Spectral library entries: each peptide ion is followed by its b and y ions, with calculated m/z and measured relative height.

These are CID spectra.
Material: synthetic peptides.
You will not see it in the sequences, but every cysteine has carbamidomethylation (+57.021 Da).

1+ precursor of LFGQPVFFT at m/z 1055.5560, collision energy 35
414.202(0.02) y3;
446.240(0.06) b4;
610.324(1.00) y5;
642.361(0.25) b6;
738.382(0.06) y6;
789.429(0.54) b7;
795.404(0.07) y7;
936.498(0.95) b8;
942.472(0.02) y8

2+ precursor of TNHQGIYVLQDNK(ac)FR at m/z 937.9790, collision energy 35
322.187(0.02) y2;
353.157(0.05) b3;
407.696(0.01) b7++;
457.230(0.01) b8++;
481.215(0.13) b4;
492.293(0.05) y3;
513.772(0.06) b9++;
531.291(0.02) y8++;
538.237(0.10) b5;
577.801(0.04) b10++;
606.336(0.42) y4;
635.315(0.06) b11++;
651.321(0.26) b6;
692.336(0.06) b12++;
697.875(0.04) y11++;
721.363(0.23) y5;
761.904(0.05) y12++;
777.389(0.02) b13++;
814.384(0.24) b7;
830.434(1.00) y13++;
849.421(0.64) y6;
850.923(0.05) b14++;
913.453(0.47) b8;
962.505(0.68) y7;
1026.537(0.12) b9;
1061.574(0.34) y8;
1154.595(0.13) b10;
1224.637(0.96) y9;
1269.622(0.20) b11;
1337.721(0.08) y10;
1383.665(0.02) b12;
1394.743(0.81) y11;
1522.801(0.24) y12;
1659.860(0.01) y13;
1700.839(0.06) b14

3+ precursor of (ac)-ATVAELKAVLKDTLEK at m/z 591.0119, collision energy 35
215.103(0.03) b2;
314.171(0.05) b3;
367.208(0.01) y6++;
385.208(0.02) b4;
423.750(0.02) y7++;
490.287(0.04) y4;
508.803(0.03) y9++;
514.251(0.02) b5;
519.813(0.16) b10++;
572.850(0.05) y10++;
605.314(0.05) y5;
627.335(0.01) b6;
629.392(0.06) y11++;
641.374(0.03) b12++;
693.914(0.20) y12++;
729.432(1.00) y13++;
733.409(0.05) y6;
778.967(0.22) y14++;
812.961(0.01) b15++;
826.467(0.02) b8;
829.490(0.13) y15++;
846.493(0.04) y7;
925.535(0.03) b9;
945.562(0.01) y8;
1016.599(0.02) y9

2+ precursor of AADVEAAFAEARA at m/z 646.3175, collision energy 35
246.156(0.02) y2;
258.108(0.02) b3;
317.193(0.04) y3;
357.177(0.04) b4;
446.236(0.10) y4;
486.219(0.04) b5;
517.273(0.12) y5;
557.257(0.07) b6;
575.280(0.03) y11++;
601.794(1.00) b12++;
610.799(0.01) y12++;
628.294(0.13) b7;
664.341(0.13) y6;
735.378(0.08) y7;
775.362(0.10) b8;
806.416(0.09) y8;
846.399(0.11) b9;
935.458(0.08) y9;
975.442(0.05) b10;
1034.526(0.01) y10;
1046.479(0.04) b11

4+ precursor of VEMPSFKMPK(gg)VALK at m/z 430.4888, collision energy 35
147.113(0.07) y1;
215.655(0.01) y4++;
229.118(0.32) b2;
260.197(0.12) y2;
331.234(0.28) y3;
336.724(0.02) y5++;
343.548(0.01) y8+++;
360.159(0.07) b3;
385.250(0.08) y6++;
392.570(0.05) y9+++;
410.207(0.03) b7++;
421.581(0.09) y10+++;
450.770(0.03) y7++;
453.932(0.55) y11+++;
457.212(0.06) b4;
463.574(0.12) b11+++;
475.727(0.03) b8++;
487.253(0.06) b12+++;
497.612(1.00) y12+++;
514.818(0.11) y8++;
524.254(0.05) b9++;
524.947(0.09) b13+++;
540.626(0.02) y13+++;
544.244(0.06) b5;
588.352(0.22) y9++;
631.868(0.11) y10++;
645.323(0.02) b10++;
672.440(0.03) y5;
680.394(0.25) y11++;
691.312(0.02) b6;
694.857(0.01) b11++;
730.375(0.01) b12++;
745.915(0.02) y12++;
769.493(0.02) y6;
950.447(0.01) b8

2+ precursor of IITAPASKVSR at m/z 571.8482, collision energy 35
175.119(0.01) y1;
227.175(0.12) b2;
262.151(0.01) y2;
328.223(0.10) b3;
361.219(0.03) y3;
372.722(0.40) y7++;
399.260(0.05) b4;
408.240(0.10) y8++;
441.276(0.01) b9++;
458.764(0.68) y9++;
489.314(0.03) y4;
515.306(0.18) y10++;
576.346(0.04) y5;
647.383(0.05) y6;
744.436(1.00) y7;
815.473(0.14) y8;
881.545(0.03) b9;
916.521(0.67) y9;
968.578(0.03) b10

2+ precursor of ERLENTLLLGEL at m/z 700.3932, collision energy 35
261.145(0.03) y2;
286.151(0.02) b2;
318.166(0.13) y3;
399.235(0.02) b3;
431.250(0.23) y4;
485.272(0.10) b8++;
528.278(0.08) b4;
541.814(0.22) b9++;
544.334(0.23) y5;
570.325(0.27) b10++;
634.846(1.00) b11++;
635.872(0.22) y11++;
642.321(0.12) b5;
657.418(0.17) y6;
743.368(0.08) b6;
758.466(0.05) y7;
856.452(0.32) b7;
872.509(0.03) y8;
969.536(0.55) b8;
1001.551(0.02) y9;
1082.620(0.68) b9;
1114.635(0.03) y10;
1139.642(0.20) b10;
1268.684(0.02) b11

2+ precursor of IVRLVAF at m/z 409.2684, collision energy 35
166.086(0.64) y1;
213.160(0.10) b2;
237.123(0.56) y2;
291.210(0.01) b5++;
326.729(0.10) b6++;
336.192(0.02) y3;
369.261(0.05) b3;
449.276(0.03) y4;
482.345(0.05) b4;
581.413(0.79) b5;
605.377(0.33) y5;
652.450(1.00) b6;
704.445(0.03) y6

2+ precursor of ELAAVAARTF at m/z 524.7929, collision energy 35
166.086(0.04) y1;
243.134(0.06) b2;
267.134(0.15) y2;
314.171(0.06) b3;
332.692(0.02) y6++;
368.211(0.05) y7++;
385.208(0.11) b4;
391.730(0.03) b8++;
403.730(0.02) y8++;
423.235(0.19) y3;
442.253(0.09) b9++;
460.272(0.03) y9++;
484.277(0.31) b5;
494.272(0.38) y4;
555.314(0.13) b6;
565.309(1.00) y5;
626.351(0.07) b7;
664.378(0.41) y6;
735.415(0.14) y7;
782.452(0.22) b8;
806.452(0.17) y8;
883.500(0.11) b9

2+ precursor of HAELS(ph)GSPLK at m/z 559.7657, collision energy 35
209.103(1.00) b2;
251.155(0.01) y5++;
260.197(0.04) y2;
309.618(0.02) b5++;
334.654(0.06) y6++;
338.146(0.22) b3;
357.250(0.89) y3;
381.645(0.10) b7++;
391.196(0.02) y7++;
430.171(0.07) b8++;
444.282(0.08) y4;
451.230(0.34) b4;
455.718(0.02) y8++;
486.713(0.05) b9++;
491.236(0.35) y9++;
668.302(0.38) y6;
762.282(0.04) b7;
781.386(0.40) y7;
910.428(0.65) y8;
972.419(0.30) b9;
981.465(0.42) y9

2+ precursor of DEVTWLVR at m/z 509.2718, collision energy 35
175.119(0.10) y1;
245.077(0.71) b2;
274.187(0.39) y2;
337.703(0.04) y5++;
344.145(0.43) b3;
387.271(0.39) y3;
445.193(0.39) b4;
451.758(0.20) y7++;
573.351(0.39) y4;
631.272(0.22) b5;
674.398(1.00) y5;
744.356(0.22) b6;
773.467(0.75) y6;
843.425(0.10) b7;
902.509(0.04) y7